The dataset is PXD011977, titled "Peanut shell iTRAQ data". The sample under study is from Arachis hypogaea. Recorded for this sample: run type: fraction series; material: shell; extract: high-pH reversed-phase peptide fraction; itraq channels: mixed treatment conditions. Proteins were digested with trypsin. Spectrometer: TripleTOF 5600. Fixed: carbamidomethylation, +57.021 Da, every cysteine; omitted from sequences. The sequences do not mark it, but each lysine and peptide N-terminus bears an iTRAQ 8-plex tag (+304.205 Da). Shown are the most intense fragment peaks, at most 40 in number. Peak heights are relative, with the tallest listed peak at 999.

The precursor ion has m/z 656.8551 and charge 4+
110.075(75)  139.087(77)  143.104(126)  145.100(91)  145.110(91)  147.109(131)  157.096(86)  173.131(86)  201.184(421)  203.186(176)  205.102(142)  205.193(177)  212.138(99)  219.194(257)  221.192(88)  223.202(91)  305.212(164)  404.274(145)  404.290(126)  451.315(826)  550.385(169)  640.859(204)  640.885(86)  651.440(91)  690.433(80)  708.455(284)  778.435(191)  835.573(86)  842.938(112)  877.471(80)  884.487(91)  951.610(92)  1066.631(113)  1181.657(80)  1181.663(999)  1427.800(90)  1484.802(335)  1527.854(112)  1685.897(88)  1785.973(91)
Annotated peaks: 305.212 tag ion, 404.274 b1, 451.315 y1, 550.385 y2, 640.859 b6^2, 651.440 y3, 690.433 y4-H2O, 708.455 y4, 778.435 b9^2, 842.938 b10^2, 884.487 b11-H2O^2, 951.610 b3, 1066.631 b4, 1181.663 b5, 1427.800 b7, 1484.802 b8, 1785.973 b11
First choice: VKDDDVFGAETMGTVK
Est. probability: 0.99
Other possibilities: none
Modifications: only the fixed ones; Monoisotopic mass: 2623.4295 Da; Precursor mass error: -14.6 ppm; Cleavages seen: 14 of 15; Protein's organism: Arachis hypogaea; Measured neutral mass: 2623.391 Da